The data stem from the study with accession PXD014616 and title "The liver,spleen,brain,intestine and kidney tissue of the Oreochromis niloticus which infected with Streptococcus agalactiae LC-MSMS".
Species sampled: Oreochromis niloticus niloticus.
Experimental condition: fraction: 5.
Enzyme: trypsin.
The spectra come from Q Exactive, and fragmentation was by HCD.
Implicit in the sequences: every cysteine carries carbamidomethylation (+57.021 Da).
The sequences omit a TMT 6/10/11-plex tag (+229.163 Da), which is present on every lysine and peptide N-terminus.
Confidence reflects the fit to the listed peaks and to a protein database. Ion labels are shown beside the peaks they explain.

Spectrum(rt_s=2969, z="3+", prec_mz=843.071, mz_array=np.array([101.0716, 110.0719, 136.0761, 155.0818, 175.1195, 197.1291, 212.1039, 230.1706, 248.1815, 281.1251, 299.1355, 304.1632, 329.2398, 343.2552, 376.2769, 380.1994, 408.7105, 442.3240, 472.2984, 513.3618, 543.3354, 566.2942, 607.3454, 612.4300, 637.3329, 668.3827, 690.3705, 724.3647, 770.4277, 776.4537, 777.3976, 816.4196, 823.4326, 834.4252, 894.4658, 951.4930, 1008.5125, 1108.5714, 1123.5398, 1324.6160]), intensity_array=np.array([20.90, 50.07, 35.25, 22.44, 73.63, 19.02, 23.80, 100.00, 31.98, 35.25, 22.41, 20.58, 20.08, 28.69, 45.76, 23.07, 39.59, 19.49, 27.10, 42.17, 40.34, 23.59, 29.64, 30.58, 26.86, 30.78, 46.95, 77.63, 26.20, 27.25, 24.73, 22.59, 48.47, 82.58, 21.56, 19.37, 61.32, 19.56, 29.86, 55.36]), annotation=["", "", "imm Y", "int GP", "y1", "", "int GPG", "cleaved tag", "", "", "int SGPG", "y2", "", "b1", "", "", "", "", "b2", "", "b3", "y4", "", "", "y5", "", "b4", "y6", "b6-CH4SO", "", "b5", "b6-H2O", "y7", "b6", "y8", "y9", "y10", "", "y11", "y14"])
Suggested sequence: LEAM[Oxidation]SGPGGSAGGSDGGAVSAYVER (99%)
Calculated monoisotopic mass: 2526.1859 Da | Share of listed intensity explained: 66% | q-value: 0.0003 | Measured neutral mass: 2526.191 Da